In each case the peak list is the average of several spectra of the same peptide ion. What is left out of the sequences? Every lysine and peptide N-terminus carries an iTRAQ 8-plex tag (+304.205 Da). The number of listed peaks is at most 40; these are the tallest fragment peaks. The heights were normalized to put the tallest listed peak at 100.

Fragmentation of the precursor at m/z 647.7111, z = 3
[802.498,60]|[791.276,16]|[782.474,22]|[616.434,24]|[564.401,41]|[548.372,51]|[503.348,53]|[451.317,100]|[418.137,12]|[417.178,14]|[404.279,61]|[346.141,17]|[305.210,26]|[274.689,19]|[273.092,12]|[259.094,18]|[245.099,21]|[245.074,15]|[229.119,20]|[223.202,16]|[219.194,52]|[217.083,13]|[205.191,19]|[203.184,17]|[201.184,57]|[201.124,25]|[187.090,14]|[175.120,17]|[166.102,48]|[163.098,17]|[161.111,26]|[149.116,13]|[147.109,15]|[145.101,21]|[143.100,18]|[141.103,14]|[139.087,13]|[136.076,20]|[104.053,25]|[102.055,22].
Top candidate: VVLADIN[Deamidated]ESMLK
Posterior probability: 99%
PTMs: deamidation on N7
Formula: C72[13C]14H149N19[15N]2O26S
Protein: Ubiquinone/menaquinone biosynthesis C-methyltransferase UbiE (ubiE, P0A887)
Position in protein: 91-102
Residues whose order the peaks leave open: A4-D5, I6-E8, S9-M10
Fragment annotation: 102.06 is E immonium, 104.05 is M immonium, 305.21 is tag ion, 404.28 is b1, 451.32 is y1, 503.35 is b2, 564.40 is y2, 616.43 is b3, 782.47 is y4, 802.50 is b5

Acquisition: The biological source of the sample is Escherichia coli. Fragment ions were generated by HCD.